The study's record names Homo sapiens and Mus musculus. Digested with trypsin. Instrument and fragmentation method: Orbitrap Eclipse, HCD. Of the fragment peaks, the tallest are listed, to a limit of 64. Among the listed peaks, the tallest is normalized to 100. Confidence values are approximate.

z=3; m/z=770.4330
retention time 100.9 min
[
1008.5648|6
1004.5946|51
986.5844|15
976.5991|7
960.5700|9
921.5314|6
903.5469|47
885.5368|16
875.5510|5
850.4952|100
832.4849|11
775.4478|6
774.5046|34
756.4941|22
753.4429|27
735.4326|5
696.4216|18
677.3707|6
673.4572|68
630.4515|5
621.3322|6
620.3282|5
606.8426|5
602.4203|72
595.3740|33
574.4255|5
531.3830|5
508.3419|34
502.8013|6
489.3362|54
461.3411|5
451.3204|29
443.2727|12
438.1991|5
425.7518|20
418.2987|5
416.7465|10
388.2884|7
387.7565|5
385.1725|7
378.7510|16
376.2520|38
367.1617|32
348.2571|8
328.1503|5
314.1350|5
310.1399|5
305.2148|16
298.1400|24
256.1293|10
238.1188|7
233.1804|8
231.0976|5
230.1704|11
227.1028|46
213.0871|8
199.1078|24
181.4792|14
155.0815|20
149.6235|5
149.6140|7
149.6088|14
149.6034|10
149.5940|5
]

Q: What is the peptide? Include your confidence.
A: (tmtpro)-ALLATETPEASAPGTSGK(tmtpro)
Probability: 99%

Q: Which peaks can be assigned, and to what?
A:
451.32 → y1
508.34 → y2
595.37 → y3
696.42 → y4
753.44 → y5
850.50 → y6
425.75 → y6 2+
921.53 → y7
1008.56 → y8
376.25 → b1
489.34 → b2
602.42 → b3
673.46 → b4
774.50 → b5
903.55 → b6
1004.59 → b7
735.43 → y5-H2O
832.48 → y6-H2O
416.75 → y6-H2O 2+
756.49 → b5-H2O
885.54 → b6-H2O
986.58 → b7-H2O
348.26 → a1
461.34 → a2
574.43 → a3
875.55 → a6
976.60 → a7
155.08 → int. PG
199.11 → int. TP
213.09 → int. TE-H2O
227.10 → int. PE
231.10 → int. TE
238.12 → int. SAP-H2O
256.13 → int. SAP
298.14 → int. PEA
310.14 → int. ETP-H2O
328.15 → int. ETP
385.17 → int. PEAS
305.21 → whole tag

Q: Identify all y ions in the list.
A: y1, y2, y3, y4, y5, y6, y7 and y8.

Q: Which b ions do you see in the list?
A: b1, b2, b3, b4, b5, b6 and b7.

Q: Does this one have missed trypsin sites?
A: None present.

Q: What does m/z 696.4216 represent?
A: The ion y4 accounts for m/z 696.4216: the last 4 residues (TSGK), charge 1+.